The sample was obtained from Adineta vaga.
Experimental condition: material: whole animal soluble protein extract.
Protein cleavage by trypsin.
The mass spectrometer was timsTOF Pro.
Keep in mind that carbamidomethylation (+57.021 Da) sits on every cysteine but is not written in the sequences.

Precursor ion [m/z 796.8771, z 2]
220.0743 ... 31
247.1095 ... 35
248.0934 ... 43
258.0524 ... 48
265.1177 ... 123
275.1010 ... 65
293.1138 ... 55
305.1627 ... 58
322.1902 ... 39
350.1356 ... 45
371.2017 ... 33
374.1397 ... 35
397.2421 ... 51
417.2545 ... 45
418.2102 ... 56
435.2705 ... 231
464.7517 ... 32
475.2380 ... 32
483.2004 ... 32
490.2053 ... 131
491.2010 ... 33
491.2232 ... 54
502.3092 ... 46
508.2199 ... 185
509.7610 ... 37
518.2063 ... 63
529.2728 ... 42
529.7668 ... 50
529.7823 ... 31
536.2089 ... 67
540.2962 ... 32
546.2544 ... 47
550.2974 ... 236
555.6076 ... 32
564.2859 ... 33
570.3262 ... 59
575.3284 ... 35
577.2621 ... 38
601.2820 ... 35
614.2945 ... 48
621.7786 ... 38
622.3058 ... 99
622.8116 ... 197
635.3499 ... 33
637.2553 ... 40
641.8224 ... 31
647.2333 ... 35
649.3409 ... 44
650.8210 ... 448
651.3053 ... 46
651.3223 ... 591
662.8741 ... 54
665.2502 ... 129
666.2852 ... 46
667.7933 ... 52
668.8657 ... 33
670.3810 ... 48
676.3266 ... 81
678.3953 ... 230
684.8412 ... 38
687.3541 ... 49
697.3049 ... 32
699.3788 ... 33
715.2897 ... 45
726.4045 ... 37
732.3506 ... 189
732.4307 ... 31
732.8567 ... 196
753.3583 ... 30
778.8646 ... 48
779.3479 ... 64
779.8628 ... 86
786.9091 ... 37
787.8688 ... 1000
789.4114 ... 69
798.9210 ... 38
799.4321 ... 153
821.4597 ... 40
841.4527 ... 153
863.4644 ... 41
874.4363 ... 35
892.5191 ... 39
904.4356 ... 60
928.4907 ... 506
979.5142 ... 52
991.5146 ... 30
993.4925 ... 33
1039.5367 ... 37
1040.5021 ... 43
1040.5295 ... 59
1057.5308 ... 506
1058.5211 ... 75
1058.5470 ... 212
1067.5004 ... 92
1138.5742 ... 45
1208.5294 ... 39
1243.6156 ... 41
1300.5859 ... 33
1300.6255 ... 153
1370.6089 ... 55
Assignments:
322.1902	y2 +FR
550.2974	y4 +EV
678.3953	y5 +K
841.4527	y6 +Y
928.4907	y7 +S
464.7517	y7^2+
1057.5308	y8 +E
529.2728	y8^2+
1243.6156	y9 +W
622.3058	y9^2+
1300.6255	y10 +G
650.8210	y10^2+
732.3506	y11^2+ +Y
293.1138	b2 +EY
350.1356	b3 +G
536.2089	b4 +W
665.2502	b5 +E
305.1627	y2-17
1039.5367	y8-18
1040.5021	y8-17
641.8224	y10-18^2+
275.1010	b2-18
518.2063	b4-18
647.2333	b5-18
265.1177	a2
508.2199	a4
787.8688	precursor-18^2+
651.3223	y10^2+ M+1
732.8567	y11^2+ M+1
Proposed peptides:
* EYGWESYKEVFR (high)
Modifications: none | Elemental formula: C75H101N17O22 | Theoretical neutral mass: 1591.7307 Da | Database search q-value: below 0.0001